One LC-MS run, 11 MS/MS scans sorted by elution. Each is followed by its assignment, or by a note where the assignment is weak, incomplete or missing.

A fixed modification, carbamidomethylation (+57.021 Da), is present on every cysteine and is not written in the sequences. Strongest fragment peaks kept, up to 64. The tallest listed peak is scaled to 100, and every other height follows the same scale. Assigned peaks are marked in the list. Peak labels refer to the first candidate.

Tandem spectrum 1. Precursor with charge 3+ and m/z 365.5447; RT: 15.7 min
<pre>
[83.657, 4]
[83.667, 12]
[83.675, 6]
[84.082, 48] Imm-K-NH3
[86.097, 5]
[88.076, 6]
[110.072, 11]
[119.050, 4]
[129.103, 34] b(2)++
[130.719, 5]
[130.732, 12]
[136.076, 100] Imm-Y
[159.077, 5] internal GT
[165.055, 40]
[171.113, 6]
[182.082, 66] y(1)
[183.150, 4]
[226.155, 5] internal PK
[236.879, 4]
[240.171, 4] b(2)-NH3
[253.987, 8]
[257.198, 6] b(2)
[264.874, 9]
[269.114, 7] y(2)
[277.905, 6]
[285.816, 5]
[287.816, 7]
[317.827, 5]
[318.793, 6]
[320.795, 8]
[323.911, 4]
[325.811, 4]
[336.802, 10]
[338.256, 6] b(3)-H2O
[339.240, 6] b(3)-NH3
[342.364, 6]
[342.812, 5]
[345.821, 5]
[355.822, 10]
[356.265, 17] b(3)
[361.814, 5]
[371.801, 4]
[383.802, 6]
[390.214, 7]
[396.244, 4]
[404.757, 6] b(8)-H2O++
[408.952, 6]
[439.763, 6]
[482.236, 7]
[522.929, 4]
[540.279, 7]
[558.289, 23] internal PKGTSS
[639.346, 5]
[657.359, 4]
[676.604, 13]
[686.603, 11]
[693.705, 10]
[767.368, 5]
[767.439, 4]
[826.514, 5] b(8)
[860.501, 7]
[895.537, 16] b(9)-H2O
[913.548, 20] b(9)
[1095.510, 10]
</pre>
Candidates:
1) KKVPKGTSSY 90%
Monoisotopic mass: 1093.6132 Da | Error: -0.8 ppm | Intensity explained: 52%

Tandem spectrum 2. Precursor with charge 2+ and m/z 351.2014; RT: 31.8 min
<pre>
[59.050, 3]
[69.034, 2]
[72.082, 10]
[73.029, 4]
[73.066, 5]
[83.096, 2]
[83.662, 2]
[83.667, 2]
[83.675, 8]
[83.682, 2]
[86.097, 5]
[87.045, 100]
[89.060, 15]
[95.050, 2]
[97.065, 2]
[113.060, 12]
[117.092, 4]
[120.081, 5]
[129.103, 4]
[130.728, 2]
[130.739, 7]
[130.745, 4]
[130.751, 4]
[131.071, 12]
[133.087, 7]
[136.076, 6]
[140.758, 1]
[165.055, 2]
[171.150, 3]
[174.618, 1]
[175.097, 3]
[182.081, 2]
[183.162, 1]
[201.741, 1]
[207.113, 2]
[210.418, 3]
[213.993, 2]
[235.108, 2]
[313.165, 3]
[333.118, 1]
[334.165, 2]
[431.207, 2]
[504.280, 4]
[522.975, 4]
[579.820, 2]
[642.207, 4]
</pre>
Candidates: no reliable match

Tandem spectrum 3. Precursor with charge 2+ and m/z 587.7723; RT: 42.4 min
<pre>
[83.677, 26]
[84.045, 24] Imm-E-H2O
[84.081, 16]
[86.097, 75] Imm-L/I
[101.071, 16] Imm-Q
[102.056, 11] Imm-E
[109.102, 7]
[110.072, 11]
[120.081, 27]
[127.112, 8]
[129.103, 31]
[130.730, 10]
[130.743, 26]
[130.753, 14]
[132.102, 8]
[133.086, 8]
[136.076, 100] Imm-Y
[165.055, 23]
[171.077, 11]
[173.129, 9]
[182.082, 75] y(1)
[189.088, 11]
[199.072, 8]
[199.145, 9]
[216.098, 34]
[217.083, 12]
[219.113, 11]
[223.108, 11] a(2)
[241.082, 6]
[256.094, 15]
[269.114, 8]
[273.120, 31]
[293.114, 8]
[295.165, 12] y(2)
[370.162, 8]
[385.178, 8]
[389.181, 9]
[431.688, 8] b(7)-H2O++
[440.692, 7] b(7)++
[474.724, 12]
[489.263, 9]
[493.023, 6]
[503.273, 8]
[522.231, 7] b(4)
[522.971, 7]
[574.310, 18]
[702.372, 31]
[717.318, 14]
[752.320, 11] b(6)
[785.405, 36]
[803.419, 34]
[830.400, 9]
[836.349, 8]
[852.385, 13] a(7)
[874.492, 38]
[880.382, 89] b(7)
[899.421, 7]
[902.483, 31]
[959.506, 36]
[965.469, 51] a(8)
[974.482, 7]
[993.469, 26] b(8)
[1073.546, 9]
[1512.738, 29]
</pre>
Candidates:
1) YSDRETQLY 75%
2) none of these 25%

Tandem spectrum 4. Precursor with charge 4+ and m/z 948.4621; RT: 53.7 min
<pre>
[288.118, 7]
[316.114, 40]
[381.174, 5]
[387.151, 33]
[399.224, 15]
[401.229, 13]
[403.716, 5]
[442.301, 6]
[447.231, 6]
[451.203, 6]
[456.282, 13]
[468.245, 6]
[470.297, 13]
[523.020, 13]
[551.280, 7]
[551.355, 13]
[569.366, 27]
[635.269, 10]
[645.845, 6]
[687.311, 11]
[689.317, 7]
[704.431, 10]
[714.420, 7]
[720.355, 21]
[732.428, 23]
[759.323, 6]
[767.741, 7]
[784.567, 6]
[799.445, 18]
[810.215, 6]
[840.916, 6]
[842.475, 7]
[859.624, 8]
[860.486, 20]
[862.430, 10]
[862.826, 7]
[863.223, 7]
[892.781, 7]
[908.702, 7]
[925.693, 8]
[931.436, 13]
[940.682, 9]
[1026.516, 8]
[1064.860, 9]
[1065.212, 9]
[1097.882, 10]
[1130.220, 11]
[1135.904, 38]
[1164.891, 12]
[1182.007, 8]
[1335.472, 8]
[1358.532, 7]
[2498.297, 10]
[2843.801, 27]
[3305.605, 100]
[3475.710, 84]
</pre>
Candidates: no reliable match

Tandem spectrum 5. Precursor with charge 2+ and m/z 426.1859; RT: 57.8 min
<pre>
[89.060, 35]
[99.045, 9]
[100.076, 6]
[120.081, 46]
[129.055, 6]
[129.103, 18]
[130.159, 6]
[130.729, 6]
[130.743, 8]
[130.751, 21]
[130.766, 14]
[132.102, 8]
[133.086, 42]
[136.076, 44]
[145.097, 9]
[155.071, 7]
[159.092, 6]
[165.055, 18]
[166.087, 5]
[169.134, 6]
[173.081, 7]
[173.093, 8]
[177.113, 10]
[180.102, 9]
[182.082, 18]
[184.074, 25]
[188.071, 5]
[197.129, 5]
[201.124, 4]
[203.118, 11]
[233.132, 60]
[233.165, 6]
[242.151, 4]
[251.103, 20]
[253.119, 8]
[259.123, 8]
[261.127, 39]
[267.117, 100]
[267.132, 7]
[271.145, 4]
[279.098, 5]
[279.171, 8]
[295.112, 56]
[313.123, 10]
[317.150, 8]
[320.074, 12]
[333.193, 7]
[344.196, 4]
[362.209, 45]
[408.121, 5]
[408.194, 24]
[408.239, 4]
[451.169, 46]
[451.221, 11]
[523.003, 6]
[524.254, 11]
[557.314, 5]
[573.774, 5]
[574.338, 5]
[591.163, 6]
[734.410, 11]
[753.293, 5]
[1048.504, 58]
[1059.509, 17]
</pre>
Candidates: unassigned

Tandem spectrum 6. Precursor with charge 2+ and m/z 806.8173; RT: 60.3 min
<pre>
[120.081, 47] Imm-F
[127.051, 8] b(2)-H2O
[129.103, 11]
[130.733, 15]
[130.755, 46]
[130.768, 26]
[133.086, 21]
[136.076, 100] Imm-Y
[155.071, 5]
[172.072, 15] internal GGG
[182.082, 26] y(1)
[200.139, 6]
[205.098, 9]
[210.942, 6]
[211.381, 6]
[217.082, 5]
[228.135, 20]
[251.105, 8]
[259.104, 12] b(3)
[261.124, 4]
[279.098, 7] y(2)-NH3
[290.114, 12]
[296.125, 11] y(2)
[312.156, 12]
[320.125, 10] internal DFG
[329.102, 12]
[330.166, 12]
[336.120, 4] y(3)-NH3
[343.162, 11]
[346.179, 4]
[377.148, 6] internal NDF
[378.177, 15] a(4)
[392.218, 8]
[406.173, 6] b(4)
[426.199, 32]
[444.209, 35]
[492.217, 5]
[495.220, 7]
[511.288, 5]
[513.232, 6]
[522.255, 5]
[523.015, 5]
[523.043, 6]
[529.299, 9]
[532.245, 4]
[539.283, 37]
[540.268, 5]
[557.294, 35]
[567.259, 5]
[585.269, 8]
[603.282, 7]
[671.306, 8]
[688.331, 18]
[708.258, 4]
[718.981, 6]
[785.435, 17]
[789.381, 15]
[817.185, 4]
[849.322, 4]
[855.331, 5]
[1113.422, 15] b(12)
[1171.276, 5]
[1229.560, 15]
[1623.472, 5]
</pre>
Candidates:
1) GSNFGGGGSYNDFGNY 90%
Monoisotopic mass: 1611.6226 Da | Error: -1.6 ppm | Intensity explained: 33%

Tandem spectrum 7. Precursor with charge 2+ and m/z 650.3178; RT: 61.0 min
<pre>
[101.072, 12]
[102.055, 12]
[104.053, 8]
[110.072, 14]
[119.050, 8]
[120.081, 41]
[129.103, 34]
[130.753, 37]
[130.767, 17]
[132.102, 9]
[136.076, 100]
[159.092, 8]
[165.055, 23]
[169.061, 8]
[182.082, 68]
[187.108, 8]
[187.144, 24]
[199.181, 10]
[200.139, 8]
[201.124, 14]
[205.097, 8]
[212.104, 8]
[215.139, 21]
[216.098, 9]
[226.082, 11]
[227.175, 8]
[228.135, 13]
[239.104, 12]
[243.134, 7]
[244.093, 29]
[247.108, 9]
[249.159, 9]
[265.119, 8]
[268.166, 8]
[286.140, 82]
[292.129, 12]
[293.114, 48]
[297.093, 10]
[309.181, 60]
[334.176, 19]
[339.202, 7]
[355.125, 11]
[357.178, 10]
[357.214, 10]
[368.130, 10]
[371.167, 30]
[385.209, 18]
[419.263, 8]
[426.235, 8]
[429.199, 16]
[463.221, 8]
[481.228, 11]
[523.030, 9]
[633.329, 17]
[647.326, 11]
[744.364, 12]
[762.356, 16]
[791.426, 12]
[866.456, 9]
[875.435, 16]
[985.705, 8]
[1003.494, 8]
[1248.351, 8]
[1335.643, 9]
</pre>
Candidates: none found

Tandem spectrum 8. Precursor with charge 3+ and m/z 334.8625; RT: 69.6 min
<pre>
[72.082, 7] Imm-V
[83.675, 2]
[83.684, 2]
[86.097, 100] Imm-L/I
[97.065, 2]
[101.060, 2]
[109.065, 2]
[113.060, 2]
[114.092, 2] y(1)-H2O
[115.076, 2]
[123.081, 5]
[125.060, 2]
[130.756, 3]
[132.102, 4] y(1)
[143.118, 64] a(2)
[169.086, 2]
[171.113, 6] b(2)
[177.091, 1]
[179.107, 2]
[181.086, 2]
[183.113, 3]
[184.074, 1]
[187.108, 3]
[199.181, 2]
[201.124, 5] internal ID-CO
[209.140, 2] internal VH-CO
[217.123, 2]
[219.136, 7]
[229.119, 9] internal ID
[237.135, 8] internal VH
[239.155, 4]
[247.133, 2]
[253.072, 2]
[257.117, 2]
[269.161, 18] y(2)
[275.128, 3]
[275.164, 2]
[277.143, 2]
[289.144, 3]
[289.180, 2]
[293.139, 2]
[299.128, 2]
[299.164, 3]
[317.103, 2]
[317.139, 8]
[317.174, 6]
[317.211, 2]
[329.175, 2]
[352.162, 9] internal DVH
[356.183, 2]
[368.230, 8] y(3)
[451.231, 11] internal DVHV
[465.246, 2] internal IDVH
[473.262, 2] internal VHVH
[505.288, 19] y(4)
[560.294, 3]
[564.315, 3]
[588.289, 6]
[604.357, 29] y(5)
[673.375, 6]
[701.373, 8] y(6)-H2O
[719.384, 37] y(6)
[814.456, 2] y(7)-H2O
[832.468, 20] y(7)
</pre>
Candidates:
1) GLIDVHVHL 99%
Monoisotopic mass: 1001.5658 Da | Error: -0.1 ppm | Intensity explained: 76%

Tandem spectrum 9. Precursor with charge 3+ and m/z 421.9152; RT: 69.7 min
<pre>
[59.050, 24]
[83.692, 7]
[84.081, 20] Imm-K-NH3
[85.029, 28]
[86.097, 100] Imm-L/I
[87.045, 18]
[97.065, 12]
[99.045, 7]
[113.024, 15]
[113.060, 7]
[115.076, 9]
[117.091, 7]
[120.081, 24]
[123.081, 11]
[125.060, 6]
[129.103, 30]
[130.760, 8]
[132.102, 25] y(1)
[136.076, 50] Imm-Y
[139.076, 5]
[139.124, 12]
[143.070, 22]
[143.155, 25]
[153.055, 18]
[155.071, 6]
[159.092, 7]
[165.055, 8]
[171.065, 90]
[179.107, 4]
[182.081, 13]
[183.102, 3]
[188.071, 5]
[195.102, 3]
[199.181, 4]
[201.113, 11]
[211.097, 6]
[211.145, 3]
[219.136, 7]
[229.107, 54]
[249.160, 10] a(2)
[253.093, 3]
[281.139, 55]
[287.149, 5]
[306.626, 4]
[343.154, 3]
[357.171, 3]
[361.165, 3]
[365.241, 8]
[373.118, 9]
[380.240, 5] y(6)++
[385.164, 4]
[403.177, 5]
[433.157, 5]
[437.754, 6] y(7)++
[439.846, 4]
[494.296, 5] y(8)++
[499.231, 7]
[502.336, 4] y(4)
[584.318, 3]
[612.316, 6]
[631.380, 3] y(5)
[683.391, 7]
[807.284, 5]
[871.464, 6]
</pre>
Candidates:
1) YLLDKETLRL 95%
Monoisotopic mass: 1262.7234 Da | Error: +0.3 ppm | Intensity explained: 25%

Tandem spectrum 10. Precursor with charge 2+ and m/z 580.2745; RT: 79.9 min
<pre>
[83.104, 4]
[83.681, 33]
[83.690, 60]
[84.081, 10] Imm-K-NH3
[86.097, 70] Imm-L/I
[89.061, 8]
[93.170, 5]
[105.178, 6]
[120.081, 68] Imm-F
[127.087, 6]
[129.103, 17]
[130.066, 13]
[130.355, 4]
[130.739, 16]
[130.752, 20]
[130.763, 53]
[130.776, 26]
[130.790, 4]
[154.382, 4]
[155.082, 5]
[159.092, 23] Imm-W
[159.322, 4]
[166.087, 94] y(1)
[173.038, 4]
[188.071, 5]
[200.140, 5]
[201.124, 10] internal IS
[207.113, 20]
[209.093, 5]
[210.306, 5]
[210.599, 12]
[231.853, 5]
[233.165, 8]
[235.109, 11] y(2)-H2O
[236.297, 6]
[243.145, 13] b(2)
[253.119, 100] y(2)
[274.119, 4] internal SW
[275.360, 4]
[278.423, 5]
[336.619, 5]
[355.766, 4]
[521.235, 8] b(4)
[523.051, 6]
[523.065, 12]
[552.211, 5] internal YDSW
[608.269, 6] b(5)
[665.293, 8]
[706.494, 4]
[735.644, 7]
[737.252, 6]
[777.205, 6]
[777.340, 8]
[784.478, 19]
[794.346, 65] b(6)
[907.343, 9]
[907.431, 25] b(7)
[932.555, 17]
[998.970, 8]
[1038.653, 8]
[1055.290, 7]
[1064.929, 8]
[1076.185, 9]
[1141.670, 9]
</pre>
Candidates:
1) NKYDSWISF 95%
Monoisotopic mass: 1158.5346 Da | Error: -0.1 ppm | Intensity explained: 49%

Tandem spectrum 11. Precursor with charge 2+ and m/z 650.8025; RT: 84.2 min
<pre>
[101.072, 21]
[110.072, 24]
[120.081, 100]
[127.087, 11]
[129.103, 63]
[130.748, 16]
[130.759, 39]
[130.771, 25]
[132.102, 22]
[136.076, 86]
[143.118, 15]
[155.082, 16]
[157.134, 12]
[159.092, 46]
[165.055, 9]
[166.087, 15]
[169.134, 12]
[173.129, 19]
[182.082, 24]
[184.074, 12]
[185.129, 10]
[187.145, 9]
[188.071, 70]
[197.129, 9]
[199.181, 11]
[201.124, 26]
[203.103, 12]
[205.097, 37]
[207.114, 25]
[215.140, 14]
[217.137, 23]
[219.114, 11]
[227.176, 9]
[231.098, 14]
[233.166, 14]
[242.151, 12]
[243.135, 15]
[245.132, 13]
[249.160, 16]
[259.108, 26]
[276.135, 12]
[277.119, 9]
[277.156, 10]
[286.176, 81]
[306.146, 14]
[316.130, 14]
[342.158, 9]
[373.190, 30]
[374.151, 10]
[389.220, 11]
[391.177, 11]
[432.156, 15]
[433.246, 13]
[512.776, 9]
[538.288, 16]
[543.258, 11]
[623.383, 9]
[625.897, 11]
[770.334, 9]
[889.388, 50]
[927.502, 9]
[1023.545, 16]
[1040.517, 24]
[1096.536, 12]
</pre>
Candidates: not identified

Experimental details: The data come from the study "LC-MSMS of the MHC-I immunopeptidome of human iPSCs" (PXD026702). Organism of origin: Homo sapiens. The study profiles MHC class I-presented peptides of human induced pluripotent stem cells to find pluripotency-associated peptides that could serve as shared tumor-specific antigens. Three iPSC lines were analysed either untreated or after interferon gamma treatment to raise MHC-I levels, each in two technical injections. Measurement was carried out with no protease digestion. Instrument = Q Exactive HF.